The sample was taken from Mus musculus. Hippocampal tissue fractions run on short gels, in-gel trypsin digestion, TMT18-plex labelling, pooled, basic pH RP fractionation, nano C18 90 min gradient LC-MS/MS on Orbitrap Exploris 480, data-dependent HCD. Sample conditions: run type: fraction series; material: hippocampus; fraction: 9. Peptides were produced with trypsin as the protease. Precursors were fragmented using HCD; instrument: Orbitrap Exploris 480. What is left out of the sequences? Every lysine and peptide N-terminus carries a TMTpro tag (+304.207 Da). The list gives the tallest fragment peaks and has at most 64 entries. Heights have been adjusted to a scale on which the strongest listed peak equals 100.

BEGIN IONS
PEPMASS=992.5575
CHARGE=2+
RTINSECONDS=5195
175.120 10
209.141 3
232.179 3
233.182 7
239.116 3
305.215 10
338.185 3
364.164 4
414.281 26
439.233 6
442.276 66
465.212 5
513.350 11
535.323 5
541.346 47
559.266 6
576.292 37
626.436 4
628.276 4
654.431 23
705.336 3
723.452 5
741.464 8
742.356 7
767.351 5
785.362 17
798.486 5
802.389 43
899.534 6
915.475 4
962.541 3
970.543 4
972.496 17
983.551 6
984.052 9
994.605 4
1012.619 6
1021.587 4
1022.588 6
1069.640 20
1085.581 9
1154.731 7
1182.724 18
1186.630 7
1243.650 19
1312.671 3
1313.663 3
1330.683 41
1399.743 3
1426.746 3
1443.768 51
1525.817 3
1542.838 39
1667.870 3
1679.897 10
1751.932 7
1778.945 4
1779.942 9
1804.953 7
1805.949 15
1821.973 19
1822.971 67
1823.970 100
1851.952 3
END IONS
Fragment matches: {"y1 +R": 175.12, "y2 +Y": 338.19, "y3 +T": 439.23, "y4 +H": 576.29, "y5 +E": 705.34, "y6 +P": 802.39, "y7 +I": 915.48, "y8 +G": 972.50, "y9 +L": 1085.58, "y10 +T": 1186.63, "y11 +G": 1243.65, "y12 +S": 1330.68, "y13 +L": 1443.77, "y14 +V": 1542.84, "b1 +H": 442.28, "b2 +V": 541.35, "b3 +L": 654.43, "b4 +S": 741.46, "b5 +G": 798.49, "b6 +T": 899.53, "b7 +L": 1012.62, "b8 +G": 1069.64, "b8(2+)": 535.32, "b9 +I": 1182.72, "y4-17": 559.27, "y6-17": 785.36, "y12-18": 1312.67, "y12-17": 1313.66, "y13-17": 1426.75, "y14-17": 1525.82, "b4-18": 723.45, "b7-18": 994.61, "a1": 414.28, "a2": 513.35, "a3": 626.44, "a9": 1154.73, "p-18(2+)": 983.55, "p-17(2+)": 984.05, "internal HT": 239.12, "internal PEH": 364.16, "internal PEHT": 465.21, "internal PEHTY": 628.28, "cleaved tag": 305.22}
Candidates, best first:
#1 HVLSGTLGIPEHTYR (99%)
Modified residues: only the fixed ones
Elemental formula: C83[13C]7H143N23[15N]2O25
Theoretical neutral mass: 1983.0862 Da
Mass error: +7.2 ppm
Cleavages seen: 14 of 14
Protein: Thy-1 membrane glycoprotein (Thy1, P01831)
Residues: 62-76
Species: Mus musculus
Neutral mass: 1983.100 Da